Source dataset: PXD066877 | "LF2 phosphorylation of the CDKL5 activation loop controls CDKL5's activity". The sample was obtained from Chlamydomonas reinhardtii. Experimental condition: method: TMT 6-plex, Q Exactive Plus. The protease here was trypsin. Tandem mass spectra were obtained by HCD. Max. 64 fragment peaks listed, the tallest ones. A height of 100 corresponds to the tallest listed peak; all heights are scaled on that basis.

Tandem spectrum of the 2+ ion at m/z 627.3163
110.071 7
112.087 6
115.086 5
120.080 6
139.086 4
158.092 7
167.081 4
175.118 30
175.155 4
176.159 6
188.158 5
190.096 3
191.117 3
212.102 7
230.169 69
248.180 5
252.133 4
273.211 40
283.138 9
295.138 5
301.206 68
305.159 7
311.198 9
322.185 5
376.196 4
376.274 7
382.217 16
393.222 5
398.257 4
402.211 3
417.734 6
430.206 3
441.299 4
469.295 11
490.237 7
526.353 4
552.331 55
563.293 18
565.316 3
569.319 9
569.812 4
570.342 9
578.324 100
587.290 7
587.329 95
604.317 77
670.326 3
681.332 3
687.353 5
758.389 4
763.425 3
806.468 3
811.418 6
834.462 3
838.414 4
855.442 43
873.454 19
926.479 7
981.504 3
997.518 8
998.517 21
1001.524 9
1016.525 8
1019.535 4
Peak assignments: 175.118 y1 +R, 322.185 y2 +F, 393.222 y3 +A, 604.317 y5 +PN, 301.206 b1 +[+229.1629]-A, 398.257 b2 +P, 469.295 b3 +A, 158.092 y1-NH3, 305.159 y2-NH3, 376.196 y3-NH3, 490.237 y4-NH3, 587.290 y5-NH3, 687.353 y6-H3PO4, 758.389 y7-H3PO4, 855.442 y8-H3PO4, 552.331 b4-H3PO4, 763.425 b6-H3PO4, 834.462 b7-H3PO4, 273.211 a1, 441.299 a3, 578.324 parent-H3PO4++, 212.102 int(PN), 283.138 int(PNA), 430.206 int(PNAF), 112.087 immonium R-NH3, 120.080 immonium F, 230.169 whole tag
Candidate: [+229.1629]-APAT[+79.9663]PNAFR
Match probability: 99%
PTMs: a TMT 6/10/11-plex tag on the N-terminus and phosphorylation on T4 | Chemical formula: C50[13C]4H86N14[15N]O17P | Calculated mass: 1252.6168 Da | Share of listed intensity explained: 64% | Bond coverage: 7 of 8 | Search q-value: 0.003 | Taxon: Chlamydomonas reinhardtii | Measured neutral mass: 1252.618 Da | Residues whose order the peaks leave open: P5-N6